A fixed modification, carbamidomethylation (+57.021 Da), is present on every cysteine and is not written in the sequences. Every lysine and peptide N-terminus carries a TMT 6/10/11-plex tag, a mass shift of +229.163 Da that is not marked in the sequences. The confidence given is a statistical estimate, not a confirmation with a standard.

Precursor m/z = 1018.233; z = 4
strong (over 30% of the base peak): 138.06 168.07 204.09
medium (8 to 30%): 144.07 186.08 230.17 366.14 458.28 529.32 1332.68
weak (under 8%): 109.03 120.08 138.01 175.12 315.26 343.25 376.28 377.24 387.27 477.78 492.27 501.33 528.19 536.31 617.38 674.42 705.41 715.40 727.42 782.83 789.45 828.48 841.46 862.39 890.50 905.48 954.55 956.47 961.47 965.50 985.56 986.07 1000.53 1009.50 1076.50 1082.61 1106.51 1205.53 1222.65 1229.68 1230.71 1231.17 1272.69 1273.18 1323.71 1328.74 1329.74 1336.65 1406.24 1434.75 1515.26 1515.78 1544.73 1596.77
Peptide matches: unassigned
Observed mass: 4068.903 Da

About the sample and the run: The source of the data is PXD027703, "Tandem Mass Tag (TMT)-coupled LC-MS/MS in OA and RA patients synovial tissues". The analysed material came from Homo sapiens. Sample conditions: run type: fraction series; material: synovial tissue; mixed groups: rheumatoid arthritis pools and osteoarthritis pools; extract: high pH reversed-phase peptide fraction. The digest was prepared with trypsin. Spectra were recorded on Q Exactive using HCD fragmentation.